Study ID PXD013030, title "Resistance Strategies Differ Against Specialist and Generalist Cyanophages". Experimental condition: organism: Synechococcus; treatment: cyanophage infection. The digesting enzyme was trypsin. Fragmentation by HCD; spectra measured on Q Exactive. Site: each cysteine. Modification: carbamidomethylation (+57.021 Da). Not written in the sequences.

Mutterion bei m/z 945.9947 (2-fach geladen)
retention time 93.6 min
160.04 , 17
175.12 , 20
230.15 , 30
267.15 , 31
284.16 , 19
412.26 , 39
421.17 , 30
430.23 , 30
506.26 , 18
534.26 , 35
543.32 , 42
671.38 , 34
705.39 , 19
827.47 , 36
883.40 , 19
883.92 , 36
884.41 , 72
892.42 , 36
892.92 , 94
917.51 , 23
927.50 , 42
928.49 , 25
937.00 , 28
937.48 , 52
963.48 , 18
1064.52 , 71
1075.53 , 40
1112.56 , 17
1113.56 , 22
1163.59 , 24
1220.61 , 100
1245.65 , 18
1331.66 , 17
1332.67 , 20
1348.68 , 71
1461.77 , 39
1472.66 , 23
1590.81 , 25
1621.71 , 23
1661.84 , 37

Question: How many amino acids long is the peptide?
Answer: Number of residues: 18.

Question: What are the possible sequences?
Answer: TKAEIQGVTEETTTGVAR, probability 0.99

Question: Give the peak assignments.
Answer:
  175.12 y1
  230.15 b2
  284.16 b3-NH3
  430.23 b4
  543.32 b5
  671.38 b6
  705.39 y7
  827.47 b8
  937.00 p-H2O 2+
  937.48 p-NH3 2+
  963.48 y9
  1064.52 y10
  1163.59 y11
  1220.61 y12
  1331.66 y13-NH3
  1332.67 y13-NH3 isotope
  1348.68 y13
  1461.77 y14
  1590.81 y15
  1661.84 y16

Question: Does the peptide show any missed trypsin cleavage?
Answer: 1 (after K2).

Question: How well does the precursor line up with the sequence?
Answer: Calculated m/z: 945.9920; error: +2.9 ppm.